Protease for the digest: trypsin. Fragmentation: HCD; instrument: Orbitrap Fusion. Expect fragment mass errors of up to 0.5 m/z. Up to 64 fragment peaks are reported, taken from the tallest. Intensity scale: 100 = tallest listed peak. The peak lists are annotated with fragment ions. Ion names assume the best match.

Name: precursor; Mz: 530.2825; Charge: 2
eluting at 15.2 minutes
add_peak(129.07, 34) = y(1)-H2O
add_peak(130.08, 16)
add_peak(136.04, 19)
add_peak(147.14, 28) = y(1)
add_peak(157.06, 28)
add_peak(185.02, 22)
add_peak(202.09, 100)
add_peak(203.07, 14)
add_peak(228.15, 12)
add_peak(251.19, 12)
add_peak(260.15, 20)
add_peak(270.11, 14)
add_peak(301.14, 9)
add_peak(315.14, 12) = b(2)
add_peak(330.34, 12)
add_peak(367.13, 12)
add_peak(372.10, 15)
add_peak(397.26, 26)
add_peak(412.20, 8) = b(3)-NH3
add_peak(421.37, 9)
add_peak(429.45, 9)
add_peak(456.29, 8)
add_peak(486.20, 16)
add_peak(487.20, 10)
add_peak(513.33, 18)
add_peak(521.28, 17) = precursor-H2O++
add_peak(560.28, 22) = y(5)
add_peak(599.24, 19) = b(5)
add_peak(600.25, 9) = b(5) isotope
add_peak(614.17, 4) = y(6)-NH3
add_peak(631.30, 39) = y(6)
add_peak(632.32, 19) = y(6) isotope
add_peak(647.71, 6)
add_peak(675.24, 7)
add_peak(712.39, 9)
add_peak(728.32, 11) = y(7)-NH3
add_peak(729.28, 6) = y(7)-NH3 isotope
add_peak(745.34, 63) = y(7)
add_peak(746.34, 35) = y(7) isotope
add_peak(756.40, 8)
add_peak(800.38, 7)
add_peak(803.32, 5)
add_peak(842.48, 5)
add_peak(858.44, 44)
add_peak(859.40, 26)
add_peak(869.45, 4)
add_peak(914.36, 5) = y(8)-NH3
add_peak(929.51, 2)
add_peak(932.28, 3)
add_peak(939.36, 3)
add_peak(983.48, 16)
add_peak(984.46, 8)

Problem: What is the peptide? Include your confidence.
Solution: {"QWNAVVQSK": "highly likely, 95%"}

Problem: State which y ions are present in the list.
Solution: y1, y5, y6 and y7.

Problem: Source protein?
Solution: Uncharacterized protein (XELAEV_18018348mg, A0A974DD06), residues 142 to 150.

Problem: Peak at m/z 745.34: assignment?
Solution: That peak, m/z 745.34, is y(7): the last 7 residues (NAVVQSK), charge 1+.